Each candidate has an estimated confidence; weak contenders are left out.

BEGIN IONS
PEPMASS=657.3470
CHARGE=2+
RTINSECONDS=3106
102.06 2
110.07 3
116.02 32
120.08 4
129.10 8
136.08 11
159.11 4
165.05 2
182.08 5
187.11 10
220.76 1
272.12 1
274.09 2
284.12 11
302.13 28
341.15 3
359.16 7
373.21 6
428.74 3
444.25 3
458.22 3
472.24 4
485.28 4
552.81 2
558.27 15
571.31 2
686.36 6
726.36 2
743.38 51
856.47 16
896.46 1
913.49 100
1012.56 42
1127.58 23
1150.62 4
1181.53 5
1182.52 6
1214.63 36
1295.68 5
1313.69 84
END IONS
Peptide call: VSDVGLGKGRYY - 99%
Mods: none
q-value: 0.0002
Protein match: Histone deacetylase 8 (HDAC8, Q9BY41)
Position in protein: 214-225
Organism: Homo sapiens
Neutral mass: 1312.679 Da
Ion assignments: 136.08: Imm-Y, 159.11: a2, 182.08: y1, 187.11: b2, 272.12: int(DVG), 284.12: b3-H2O, 302.13: b3, 359.16: int(SDVG), 428.74: y7^2, 458.22: b5, 485.28: b10^2, 558.27: y4, 571.31: b6, 686.36: y5, 726.36: y6-NH3, 743.38: y6, 856.47: y7, 896.46: y8-NH3, 913.49: y8, 1012.56: y9, 1127.58: y10, 1313.69: prec

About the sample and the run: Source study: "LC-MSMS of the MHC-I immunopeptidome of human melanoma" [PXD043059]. The sample analysed here came from Homo sapiens. The sample: extract: MHC class I immunoprecipitated peptides. Take into account that no protease digestion was applied to these peptides. Run on orbitrap.